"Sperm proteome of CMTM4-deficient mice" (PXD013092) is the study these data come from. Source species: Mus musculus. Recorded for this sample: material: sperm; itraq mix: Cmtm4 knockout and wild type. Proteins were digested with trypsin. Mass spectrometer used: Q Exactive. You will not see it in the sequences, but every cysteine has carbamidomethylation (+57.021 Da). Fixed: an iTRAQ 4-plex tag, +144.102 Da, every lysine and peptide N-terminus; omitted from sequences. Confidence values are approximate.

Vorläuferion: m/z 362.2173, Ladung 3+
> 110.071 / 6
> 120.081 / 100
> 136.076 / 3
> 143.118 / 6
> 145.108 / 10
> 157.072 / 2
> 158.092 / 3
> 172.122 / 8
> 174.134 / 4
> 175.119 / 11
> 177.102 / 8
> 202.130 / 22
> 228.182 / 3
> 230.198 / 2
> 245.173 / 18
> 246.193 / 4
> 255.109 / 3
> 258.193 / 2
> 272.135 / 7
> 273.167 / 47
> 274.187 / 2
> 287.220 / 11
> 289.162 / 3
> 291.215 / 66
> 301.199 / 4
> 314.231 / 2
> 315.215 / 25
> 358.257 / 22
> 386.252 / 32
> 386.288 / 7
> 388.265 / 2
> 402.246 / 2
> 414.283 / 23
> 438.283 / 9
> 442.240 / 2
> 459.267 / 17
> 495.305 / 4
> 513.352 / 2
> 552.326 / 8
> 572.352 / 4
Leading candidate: GAIFGGFK, probability 0.99
PTMs: only the fixed ones
Share of listed intensity explained: 66%
Cleavages seen: 7 of 7
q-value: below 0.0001
From protein: Alcohol dehydrogenase 1 (Adh1, P00329)
Protein positions: 317-324
Neutral mass: 1083.630 Da
Order not shown by the fragments: none
Fragment matches:
- 291.215: y1
- 438.283: y2
- 495.305: y3
- 552.326: y4
- 202.130: b1
- 273.167: b2
- 386.252: b3
- 274.187: y1-NH3
- 174.134: a1
- 245.173: a2
- 358.257: a3
- 120.081: immonium F
- 145.108: tag ion